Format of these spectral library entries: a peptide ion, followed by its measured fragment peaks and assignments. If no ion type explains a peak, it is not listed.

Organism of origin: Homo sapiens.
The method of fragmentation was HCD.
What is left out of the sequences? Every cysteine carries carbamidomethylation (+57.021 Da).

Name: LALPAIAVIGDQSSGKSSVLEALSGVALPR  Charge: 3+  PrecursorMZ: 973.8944
1) x:185.128 | ab:999 | ann:b2
2) x:353.219 | ab:892 | ann:int ALPA
3) x:282.181 | ab:874 | ann:int ALP
4) x:169.097 | ab:748 | ann:int PA
5) x:699.414 | ab:726 | ann:y7
6) x:1125.665 | ab:547 | ann:y11
7) x:1311.744 | ab:536 | ann:y13
8) x:272.172 | ab:524 | ann:y2
9) x:452.285 | ab:524 | ann:int PAIAV
10) x:612.385 | ab:524 | ann:y6
11) x:883.542 | ab:515 | ann:y9
12) x:1086.593 | ab:476 | ann:y22++ isotope
13) x:1012.575 | ab:463 | ann:y10
14) x:466.300 | ab:447 | ann:b5
15) x:175.119 | ab:444 | ann:y1
16) x:1398.789 | ab:395 | ann:y14
17) x:812.501 | ab:378 | ann:y8
18) x:157.133 | ab:349 | ann:a2
19) x:456.294 | ab:344 | ann:y4
20) x:1029.541 | ab:344 | ann:y21++
21) x:183.149 | ab:330 | ann:int LP-CO
22) x:1086.087 | ab:325 | ann:y22++
23) x:1171.137 | ab:324 | ann:y24++
24) x:211.143 | ab:311 | ann:int LP
25) x:565.369 | ab:251 | ann:int PAIAVI
26) x:385.255 | ab:250 | ann:y3
27) x:228.134 | ab:237 | ann:int GVA
28) x:141.102 | ab:234 | ann:int PA-CO
29) x:1135.620 | ab:228 | ann:y23++
30) x:201.123 | ab:216 | ann:int LS
31) x:298.212 | ab:216 | ann:b3
32) x:255.146 | ab:205 | ann:y2-NH3
33) x:943.522 | ab:186 | ann:y19++
34) x:1224.715 | ab:177 | ann:y12
35) x:143.118 | ab:161 | ann:int AV-CO
36) x:171.112 | ab:160 | ann:int AV
37) x:101.071 | ab:153 | ann:Q immonium
38) x:186.124 | ab:150 | ann:int GK
39) x:256.168 | ab:143 | ann:int AIA
40) x:1227.667 | ab:139 | ann:y25++
Probability: 0.99

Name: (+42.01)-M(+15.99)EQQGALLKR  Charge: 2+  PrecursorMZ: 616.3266
1) x:190.053 | ab:999 | ann:b1
2) x:584.326 | ab:770 | ann:precursor-CH4SO++
3) x:657.438 | ab:714 | ann:y6
4) x:785.497 | ab:553 | ann:y7
5) x:1042.597 | ab:380 | ann:y9
6) x:175.118 | ab:378 | ann:y1
7) x:913.553 | ab:228 | ann:y8
8) x:416.297 | ab:197 | ann:y3
9) x:240.097 | ab:193 | ann:int EQ-H2O
10) x:512.798 | ab:185 | ann:y9-H2O++
11) x:303.213 | ab:176 | ann:y2
12) x:258.107 | ab:163 | ann:int EQ
13) x:529.380 | ab:149 | ann:y4
14) x:230.113 | ab:147 | ann:int EQ-CO
15) x:255.096 | ab:144 | ann:b2-CH4SO
16) x:448.769 | ab:142 | ann:y8-NH3++
17) x:768.472 | ab:133 | ann:y7-NH3
18) x:632.232 | ab:123 | ann:b5
19) x:162.058 | ab:120 | ann:a1
20) x:521.804 | ab:119 | ann:y9++
21) x:600.420 | ab:103 | ann:y5
22) x:896.532 | ab:101 | ann:y8-NH3
23) x:319.094 | ab:95 | ann:b2
24) x:383.153 | ab:93 | ann:b3-CH4SO
25) x:607.318 | ab:80 | ann:precursor-H2O++
26) x:257.123 | ab:69 | ann:int QQ
27) x:101.071 | ab:65 | ann:Q immonium
28) x:447.152 | ab:64 | ann:b3
29) x:102.055 | ab:59 | ann:E immonium
30) x:129.065 | ab:58 | ann:int GA
31) x:575.211 | ab:48 | ann:b4
32) x:1024.579 | ab:47 | ann:y9-H2O
33) x:511.209 | ab:41 | ann:b4-CH4SO
34) x:386.164 | ab:38 | ann:int EQQ
35) x:703.265 | ab:38 | ann:b6
36) x:457.278 | ab:24 | ann:y8++
37) x:384.740 | ab:23 | ann:y7-NH3++
Probability: 0.99

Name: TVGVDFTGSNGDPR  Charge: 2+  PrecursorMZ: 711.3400
1) x:272.171 | ab:999 | ann:y2
2) x:173.128 | ab:415 | ann:a2
3) x:201.123 | ab:225 | ann:b2
4) x:258.145 | ab:196 | ann:b3
5) x:129.102 | ab:154 | ann:int VG-CO
6) x:1065.457 | ab:143 | ann:y10
7) x:1221.554 | ab:131 | ann:y12
8) x:803.362 | ab:131 | ann:y8
9) x:702.315 | ab:118 | ann:y7
10) x:175.119 | ab:97 | ann:y1
11) x:950.429 | ab:92 | ann:y9
12) x:120.081 | ab:50 | ann:F immonium
13) x:329.218 | ab:46 | ann:a4
14) x:157.097 | ab:43 | ann:int VG
15) x:272.124 | ab:38 | ann:int GVD
16) x:183.113 | ab:36 | ann:b2-H2O
17) x:645.301 | ab:15 | ann:y6
18) x:454.228 | ab:15 | ann:b5-H2O
19) x:364.149 | ab:14 | ann:int DFT
20) x:1164.532 | ab:12 | ann:y11
21) x:240.134 | ab:11 | ann:b3-H2O
22) x:357.212 | ab:10 | ann:b4
23) x:112.087 | ab:10 | ann:R-NH3 immonium
Probability: 0.99